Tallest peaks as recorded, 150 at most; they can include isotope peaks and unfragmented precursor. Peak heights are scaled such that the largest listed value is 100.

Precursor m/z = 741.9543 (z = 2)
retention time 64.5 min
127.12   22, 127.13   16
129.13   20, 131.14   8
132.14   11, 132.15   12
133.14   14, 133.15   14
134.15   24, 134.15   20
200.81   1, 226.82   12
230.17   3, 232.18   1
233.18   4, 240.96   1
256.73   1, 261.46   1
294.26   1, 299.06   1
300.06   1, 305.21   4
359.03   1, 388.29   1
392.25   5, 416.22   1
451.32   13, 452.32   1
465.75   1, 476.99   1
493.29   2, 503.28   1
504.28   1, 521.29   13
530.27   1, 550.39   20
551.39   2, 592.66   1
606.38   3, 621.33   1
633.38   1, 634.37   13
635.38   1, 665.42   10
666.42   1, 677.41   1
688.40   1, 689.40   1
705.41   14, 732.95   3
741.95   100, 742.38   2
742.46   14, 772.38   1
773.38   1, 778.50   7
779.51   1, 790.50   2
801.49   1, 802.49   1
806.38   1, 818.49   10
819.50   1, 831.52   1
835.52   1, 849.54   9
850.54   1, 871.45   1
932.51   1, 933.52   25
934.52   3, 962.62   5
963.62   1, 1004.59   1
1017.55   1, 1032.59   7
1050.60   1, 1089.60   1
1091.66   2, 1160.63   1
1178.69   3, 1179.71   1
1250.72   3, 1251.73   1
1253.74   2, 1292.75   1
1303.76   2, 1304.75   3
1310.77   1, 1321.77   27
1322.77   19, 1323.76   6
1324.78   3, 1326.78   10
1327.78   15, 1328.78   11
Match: [TMTpro]-SEIALDVK[TMTpro]
Certainty: 99%
Mods: a TMTpro tag on the N-terminus and a TMTpro tag on K8; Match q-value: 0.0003; Organism: Bdellovibrio bacteriovorus; Neutral mass: 1481.894 Da; Residues the ladder does not order: none
Annotated peaks: 127.12 (reporter ion) | 127.13 (reporter ion) | 129.13 (reporter ion) | 131.14 (reporter ion) | 132.14 (reporter ion) | 132.15 (reporter ion) | 133.14 (reporter ion) | 133.15 (reporter ion) | 134.15 (reporter ion) | 134.15 (reporter ion) | 305.21 (tag ion) | 392.25 (b1) | 451.32 (y1) | 452.32 (y1 13C) | 493.29 (a2) | 503.28 (b2-H2O) | 521.29 (b2) | 550.39 (y2) | 551.39 (y2 13C) | 606.38 (a3) | 634.37 (b3) | 635.38 (b3 13C) | 665.42 (y3) | 666.42 (y3 13C) | 677.41 (a4) | 705.41 (b4) | 732.95 (prec-H2O++) | 741.95 (prec++) | 742.46 (prec++ 13C) | 778.50 (y4) | 790.50 (a5) | 818.49 (b5) | 819.50 (b5 13C) | 831.52 (y5-H2O) | 849.54 (y5) | 850.54 (y5 13C) | 933.52 (b6) | 934.52 (b6 13C) | 962.62 (y6) | 963.62 (y6 13C) | 1004.59 (a7) | 1032.59 (b7) | 1091.66 (y7)

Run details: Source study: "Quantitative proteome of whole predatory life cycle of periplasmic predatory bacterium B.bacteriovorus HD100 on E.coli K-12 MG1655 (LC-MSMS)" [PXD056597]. Species of origin: Bdellovibrio bacteriovorus HD100. Protein cleavage by trypsin. Tandem mass spectra were obtained on Orbitrap Fusion Lumos.